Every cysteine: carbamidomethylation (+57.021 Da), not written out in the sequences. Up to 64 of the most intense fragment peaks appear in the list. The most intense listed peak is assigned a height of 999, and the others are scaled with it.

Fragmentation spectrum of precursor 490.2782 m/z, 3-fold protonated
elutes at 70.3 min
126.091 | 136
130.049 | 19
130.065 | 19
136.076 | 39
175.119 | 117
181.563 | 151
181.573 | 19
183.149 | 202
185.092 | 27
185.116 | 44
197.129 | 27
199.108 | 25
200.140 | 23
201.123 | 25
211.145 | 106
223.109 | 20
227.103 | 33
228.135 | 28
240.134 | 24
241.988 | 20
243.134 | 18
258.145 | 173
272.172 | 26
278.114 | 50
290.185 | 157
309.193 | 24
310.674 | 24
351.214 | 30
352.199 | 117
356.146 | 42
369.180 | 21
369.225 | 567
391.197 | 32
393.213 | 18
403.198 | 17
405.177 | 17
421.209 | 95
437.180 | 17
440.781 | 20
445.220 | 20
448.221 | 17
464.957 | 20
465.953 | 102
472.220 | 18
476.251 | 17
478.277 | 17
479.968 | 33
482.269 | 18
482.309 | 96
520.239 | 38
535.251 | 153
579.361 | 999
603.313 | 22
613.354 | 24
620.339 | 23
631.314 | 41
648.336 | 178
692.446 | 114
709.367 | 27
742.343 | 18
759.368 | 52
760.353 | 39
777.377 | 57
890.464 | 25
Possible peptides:
- SK[Acetyl]YNIELPLPPR 0.75
- [Acetyl]-SKYNIELPLPPR 0.25
Source protein: 26S proteasome regulatory subunit 7 homolog (RPT1, P33299) | Taxon: Saccharomyces cerevisiae | Measured neutral mass: 1467.813 Da
Peak identities under the best match:
126.091: K(ac)-NH3 immonium
136.076: Y immonium
175.119: y1
183.149: LP-CO internal
185.116: y3++
200.140: NI-CO internal
211.145: LP internal
228.135: NI internal
240.134: b2-H2O
243.134: IE internal
258.145: b2
272.172: y2
278.114: YN internal
290.185: y5++
351.214: y3-H2O
352.199: y3-NH3
369.225: y3
391.197: YNI internal
393.213: a3
403.198: b3-H2O
421.209: b3
448.221: K[Acetyl]YN internal
482.309: y4
520.239: YNIE internal
535.251: b4
579.361: y5
620.339: a5
631.314: b5-NH3
648.336: b5
692.446: y6
759.368: b6-H2O
760.353: b6-NH3
777.377: b6
890.464: b7

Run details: The sample was prepared from Saccharomyces cerevisiae. The sample: material: cells; medium: medium lacking leucine and uracil. Proteins were digested with trypsin. Measured on Orbitrap Eclipse (HCD).